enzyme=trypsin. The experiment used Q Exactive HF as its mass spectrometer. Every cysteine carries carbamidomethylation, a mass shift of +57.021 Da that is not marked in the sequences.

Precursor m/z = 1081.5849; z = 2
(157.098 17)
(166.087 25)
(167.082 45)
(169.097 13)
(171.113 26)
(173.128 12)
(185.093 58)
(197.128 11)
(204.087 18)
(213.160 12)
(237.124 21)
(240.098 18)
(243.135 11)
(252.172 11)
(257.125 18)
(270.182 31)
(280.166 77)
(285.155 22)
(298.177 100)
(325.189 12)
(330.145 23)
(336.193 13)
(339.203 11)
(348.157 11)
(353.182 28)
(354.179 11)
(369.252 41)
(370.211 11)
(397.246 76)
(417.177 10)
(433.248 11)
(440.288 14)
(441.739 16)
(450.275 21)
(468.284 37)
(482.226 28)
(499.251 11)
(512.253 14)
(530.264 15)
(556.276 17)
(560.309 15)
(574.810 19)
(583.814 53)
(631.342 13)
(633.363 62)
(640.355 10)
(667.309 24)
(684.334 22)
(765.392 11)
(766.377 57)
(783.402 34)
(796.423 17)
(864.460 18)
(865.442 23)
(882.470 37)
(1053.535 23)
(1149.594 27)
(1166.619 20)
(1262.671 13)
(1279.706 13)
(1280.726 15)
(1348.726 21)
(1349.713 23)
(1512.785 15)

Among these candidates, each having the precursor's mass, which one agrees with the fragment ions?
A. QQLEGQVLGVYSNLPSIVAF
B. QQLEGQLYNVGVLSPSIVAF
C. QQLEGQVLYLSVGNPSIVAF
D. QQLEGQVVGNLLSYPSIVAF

D

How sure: 99%
Peak annotations:
| m/z | ion |
|---|---|
| 166.087 | y1 |
| 237.124 | y2 |
| 336.193 | y3 |
| 633.363 | y6 |
| 796.423 | y7 |
| 257.125 | b2 |
| 370.211 | b3 |
| 499.251 | b4 |
| 556.276 | b5 |
| 684.334 | b6 |
| 783.402 | b7 |
| 882.470 | b8 |
| 1053.535 | b10 |
| 1166.619 | b11 |
| 1279.706 | b12 |
| 240.098 | b2-NH3 |
| 353.182 | b3-NH3 |
| 482.226 | b4-NH3 |
| 667.309 | b6-NH3 |
| 765.392 | b7-H2O |
| 766.377 | b7-NH3 |
| 864.460 | b8-H2O |
| 865.442 | b8-NH3 |
| 1149.594 | b11-NH3 |
| 1262.671 | b12-NH3 |
| 1348.726 | b13-H2O |
| 1349.713 | b13-NH3 |
| 1512.785 | b14-NH3 |
| 157.098 | int. VG |
| 167.082 | int. PS-H2O |
| 171.113 | int. VA |
| 185.093 | int. PS |
| 213.160 | int. IV |
| 243.135 | int. LE |
| 280.166 | int. PSI-H2O |
| 285.155 | int. GQV |
| 298.177 | int. PSI |
| 330.145 | int. SYP-H2O |
| 348.157 | int. SYP |
| 397.246 | int. PSIV |
| 468.284 | int. PSIVA |